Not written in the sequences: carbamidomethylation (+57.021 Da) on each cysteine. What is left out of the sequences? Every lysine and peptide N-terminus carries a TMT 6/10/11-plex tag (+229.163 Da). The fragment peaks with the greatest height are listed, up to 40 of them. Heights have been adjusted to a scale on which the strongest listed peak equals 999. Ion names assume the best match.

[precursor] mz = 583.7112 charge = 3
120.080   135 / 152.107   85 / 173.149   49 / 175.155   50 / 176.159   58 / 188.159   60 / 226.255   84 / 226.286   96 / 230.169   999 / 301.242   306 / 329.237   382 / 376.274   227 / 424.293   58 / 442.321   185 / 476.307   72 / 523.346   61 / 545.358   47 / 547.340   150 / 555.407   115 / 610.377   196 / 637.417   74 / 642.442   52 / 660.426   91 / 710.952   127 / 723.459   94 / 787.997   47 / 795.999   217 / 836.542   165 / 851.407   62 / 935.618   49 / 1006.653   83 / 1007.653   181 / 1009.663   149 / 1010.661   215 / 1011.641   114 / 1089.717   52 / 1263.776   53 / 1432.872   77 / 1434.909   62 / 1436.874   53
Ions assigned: immonium F (120.080); cleaved tag (230.169); a1 (301.242); b1 (329.237); y1 (376.274); y3^2 (424.293); b2 (476.307); y5^2 (545.358); b3 (547.340); y7^2 (637.417); b4 (660.426); y8^2 (710.952); y5 (1089.717)
Best hit: VFAILENKK
Estimated confidence: 99%
Monoisotopic mass: 1748.1169 Da | Mass error: -2.9 ppm | Share of listed intensity explained: 50% | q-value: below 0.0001 | Protein: Tenascin (TNC, P24821) | Protein positions: 692-700 | Protein's organism: Homo sapiens | Observed mass: 1748.112 Da

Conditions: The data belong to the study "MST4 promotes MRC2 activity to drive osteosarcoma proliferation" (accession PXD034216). Taxon: Homo sapiens. The digesting enzyme was trypsin. Instrument: Orbitrap Fusion, HCD.